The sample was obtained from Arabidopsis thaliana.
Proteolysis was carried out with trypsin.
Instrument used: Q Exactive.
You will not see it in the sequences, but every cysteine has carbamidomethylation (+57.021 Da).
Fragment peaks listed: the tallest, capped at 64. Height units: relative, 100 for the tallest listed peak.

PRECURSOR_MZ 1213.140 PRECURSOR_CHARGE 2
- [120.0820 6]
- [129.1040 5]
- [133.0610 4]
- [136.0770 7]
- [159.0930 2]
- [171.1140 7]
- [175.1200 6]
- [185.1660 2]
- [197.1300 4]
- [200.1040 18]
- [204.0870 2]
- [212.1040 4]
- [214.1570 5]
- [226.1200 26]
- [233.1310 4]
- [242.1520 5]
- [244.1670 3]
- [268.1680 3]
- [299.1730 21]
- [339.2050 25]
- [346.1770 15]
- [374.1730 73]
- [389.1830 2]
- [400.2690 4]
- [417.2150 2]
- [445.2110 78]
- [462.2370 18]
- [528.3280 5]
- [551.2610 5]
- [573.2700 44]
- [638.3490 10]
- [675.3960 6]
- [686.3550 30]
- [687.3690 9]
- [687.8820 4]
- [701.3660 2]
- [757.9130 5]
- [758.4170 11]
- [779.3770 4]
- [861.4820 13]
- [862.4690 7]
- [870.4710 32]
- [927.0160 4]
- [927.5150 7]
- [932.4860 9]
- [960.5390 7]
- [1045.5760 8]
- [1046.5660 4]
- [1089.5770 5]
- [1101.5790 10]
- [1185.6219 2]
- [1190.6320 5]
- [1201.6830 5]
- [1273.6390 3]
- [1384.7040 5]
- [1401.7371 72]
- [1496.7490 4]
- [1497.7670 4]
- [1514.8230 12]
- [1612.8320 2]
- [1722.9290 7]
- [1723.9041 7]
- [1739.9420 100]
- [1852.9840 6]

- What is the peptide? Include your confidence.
  (pyro)-QYVAQIPQLPNTEVWFQRPK
Estimated confidence: firm, 99%

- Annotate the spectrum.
  imm F: 120.08
y1-H2O: 129.10
imm Y: 136.08
imm W: 159.09
internal-VA: 171.11
internal-AQ: 200.10
internal-PN: 212.10
internal-QI-CO: 214.16
internal-PQ: 226.12
internal-QI: 242.15
y2: 244.17
internal-VAQ: 299.17
internal-QIP: 339.21
a3: 346.18
b3: 374.17
y3: 400.27
a4: 417.22
b4: 445.21
internal-YVAQ: 462.24
y4: 528.33
b5: 573.27
y5: 675.40
b6: 686.36
y11++: 701.37
y12++: 757.91
y6: 861.48
y14++: 870.47
y15++: 927.02
y15++ 13C: 927.52
y7: 960.54
y9: 1190.63
y11-NH3: 1384.70
y11: 1401.74
y12: 1514.82
y14: 1739.94